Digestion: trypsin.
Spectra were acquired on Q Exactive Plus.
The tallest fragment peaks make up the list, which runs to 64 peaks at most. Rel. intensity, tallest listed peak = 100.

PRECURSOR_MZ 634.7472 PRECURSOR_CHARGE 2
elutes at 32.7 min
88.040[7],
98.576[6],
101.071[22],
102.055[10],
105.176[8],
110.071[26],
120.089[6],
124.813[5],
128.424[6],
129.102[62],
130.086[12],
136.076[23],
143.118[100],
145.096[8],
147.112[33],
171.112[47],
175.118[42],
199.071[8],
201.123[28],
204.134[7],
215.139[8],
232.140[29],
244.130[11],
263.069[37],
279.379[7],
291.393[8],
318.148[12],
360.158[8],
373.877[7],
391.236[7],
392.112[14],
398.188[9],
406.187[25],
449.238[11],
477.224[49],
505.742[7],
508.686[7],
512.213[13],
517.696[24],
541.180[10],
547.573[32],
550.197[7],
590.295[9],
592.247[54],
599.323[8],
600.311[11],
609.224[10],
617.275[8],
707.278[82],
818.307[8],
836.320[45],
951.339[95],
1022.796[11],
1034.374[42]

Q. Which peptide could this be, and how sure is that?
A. GIM(ox)DEDDAC(pam)GR
How sure: highly likely, 90%

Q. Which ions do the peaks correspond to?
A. 88.040 -> imm. D; 102.055 -> imm. E; 143.118 -> a2; 171.112 -> b2; 175.118 -> y1; 232.140 -> y2; 263.069 -> int. M(ox)D; 318.148 -> b3; 392.112 -> int. M(ox)DE; 406.187 -> y3; 477.224 -> y4; 541.180 -> y9-NH3^2+; 592.247 -> y5; 707.278 -> y6; 818.307 -> y7-H2O; 836.320 -> y7; 951.339 -> y8

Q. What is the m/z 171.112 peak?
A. Ion: b2. m/z: 171.112. Corresponds to the first 2 residues (GI), charge 1+.

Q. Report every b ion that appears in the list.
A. b2 and b3.